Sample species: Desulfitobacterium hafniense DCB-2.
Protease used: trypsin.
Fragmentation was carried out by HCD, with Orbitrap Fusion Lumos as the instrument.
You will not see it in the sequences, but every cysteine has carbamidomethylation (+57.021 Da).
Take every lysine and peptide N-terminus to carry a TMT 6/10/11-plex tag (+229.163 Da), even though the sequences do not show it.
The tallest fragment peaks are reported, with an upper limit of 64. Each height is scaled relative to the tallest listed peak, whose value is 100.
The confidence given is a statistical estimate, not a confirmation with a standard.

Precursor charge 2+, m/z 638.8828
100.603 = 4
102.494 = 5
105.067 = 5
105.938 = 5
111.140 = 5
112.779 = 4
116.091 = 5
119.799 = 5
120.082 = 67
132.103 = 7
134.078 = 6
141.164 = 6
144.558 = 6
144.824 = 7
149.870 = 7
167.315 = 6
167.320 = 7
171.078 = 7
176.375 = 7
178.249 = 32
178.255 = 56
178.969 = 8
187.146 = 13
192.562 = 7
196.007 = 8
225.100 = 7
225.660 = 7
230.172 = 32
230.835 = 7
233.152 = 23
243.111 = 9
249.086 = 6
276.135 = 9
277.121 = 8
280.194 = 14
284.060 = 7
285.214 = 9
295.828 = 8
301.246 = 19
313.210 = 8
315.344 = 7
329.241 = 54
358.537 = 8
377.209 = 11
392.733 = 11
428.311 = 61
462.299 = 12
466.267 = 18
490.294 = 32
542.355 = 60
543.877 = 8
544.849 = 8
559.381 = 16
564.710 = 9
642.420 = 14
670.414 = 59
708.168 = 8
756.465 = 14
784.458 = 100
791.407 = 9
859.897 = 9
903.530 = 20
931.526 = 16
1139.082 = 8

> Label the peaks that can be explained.
y1 = 132.103, y2 = 233.152, b1 = 329.241, b2 = 428.311, b3 = 542.355, b4 = 670.414, b5 = 784.458, b6 = 931.526, a1 = 301.246, a4 = 642.420, a5 = 756.465, a6 = 903.530, internal NQ = 243.111, imm. F = 120.082, cleaved tag = 230.172

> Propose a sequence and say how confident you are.
VVNQNFLTL
Probability correct: 99%

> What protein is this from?
Dihydropteroate synthase DHPS (Dhaf_1838, B8FQJ0), residues 208 to 216 (other genes whose proteins hold it: 1).

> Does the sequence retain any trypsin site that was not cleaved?
Count: 0.

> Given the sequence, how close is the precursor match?
With a calculated m/z of 638.8768, the error comes to +9.4 ppm.

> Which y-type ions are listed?
y1 and y2.